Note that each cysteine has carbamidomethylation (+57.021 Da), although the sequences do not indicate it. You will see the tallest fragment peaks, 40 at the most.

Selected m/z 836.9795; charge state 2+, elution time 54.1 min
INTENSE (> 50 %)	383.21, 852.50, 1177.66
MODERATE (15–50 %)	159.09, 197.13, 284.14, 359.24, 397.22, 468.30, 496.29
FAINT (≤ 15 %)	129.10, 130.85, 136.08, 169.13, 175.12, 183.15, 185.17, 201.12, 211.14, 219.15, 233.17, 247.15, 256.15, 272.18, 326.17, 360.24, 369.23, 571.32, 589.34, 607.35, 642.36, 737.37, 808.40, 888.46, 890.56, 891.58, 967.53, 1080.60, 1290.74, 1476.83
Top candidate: VPWIPLDPLAPDLAR
How sure: 99%
Modifications: none | Chemical formula: C80H125N19O20 | Calculated mass: 1671.9348 Da | Explained intensity: 87% | Backbone bonds with an ion: 10 of 14 | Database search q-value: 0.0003 | Protein: Bifunctional peptidase and (3S)-lysyl hydroxylase JMJD7 (JMJD7, P0C870) | Species: Homo sapiens | Measured neutral mass: 1671.944 Da | Order not fixed by the main ion series: V1-P2, P8-L9, P11-D12, L13-A14
Fragment annotation: y1 (175.12), y3 (359.24), y5 (571.32), y6 (642.36), y8 (852.50), y9 (967.53), y10 (1080.60), y11 (1177.66), y11++ (589.34), y12 (1290.74), y13 (1476.83), b2 (197.13), b3 (383.21), b4 (496.29), a2 (169.13), a4 (468.30), internal IP-CO (183.15), internal IP (211.14), internal PW-CO (256.15), internal PW (284.14), internal PLD (326.17), internal PWI (397.22), imm W (159.09)

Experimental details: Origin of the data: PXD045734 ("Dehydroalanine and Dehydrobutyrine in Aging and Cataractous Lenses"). Organism of origin: Homo sapiens. Sample details: material: lens fiber cells; extract: urea-insoluble fraction; lens region: inner nucleus. Proteins were proteolysed with trypsin. Instrument used: Q Exactive. Fragmentation used: HCD.